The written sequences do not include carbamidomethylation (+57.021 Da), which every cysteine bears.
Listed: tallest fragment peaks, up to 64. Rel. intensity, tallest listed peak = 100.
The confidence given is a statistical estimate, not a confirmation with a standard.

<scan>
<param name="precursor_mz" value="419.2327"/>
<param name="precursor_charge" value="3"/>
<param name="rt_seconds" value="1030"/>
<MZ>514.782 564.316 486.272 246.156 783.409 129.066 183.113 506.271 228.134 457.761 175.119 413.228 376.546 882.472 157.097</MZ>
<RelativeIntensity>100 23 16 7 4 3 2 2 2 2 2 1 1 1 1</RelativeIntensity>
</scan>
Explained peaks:
ion	m/z
y1 +R	175.119
y2 +A	246.156
y8^2	457.761
y9^2 +G	486.272
y10^2 +G	514.782
y11^2 +V	564.316
y11^3	376.546
b2 +GA	129.066
b3 +V	228.134
y10-NH3^2	506.271
precursor-H2O^3	413.228
internal VG	157.097
Candidate: GAVGGGVRVQEAR [0.99]
Mods: none | Mass error: -2.4 ppm | Matched intensity: 95% | Cleavages seen: 6 of 12 | Measured neutral mass: 1254.676 Da | Residues the ladder does not order: G1-A2, G6-E11

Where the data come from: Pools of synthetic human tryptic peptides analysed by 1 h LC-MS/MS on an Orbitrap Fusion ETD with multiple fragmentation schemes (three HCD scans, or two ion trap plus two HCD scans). Experimental condition: run type: standard. Ion dissociation was performed by HCD. Material: synthetic peptides.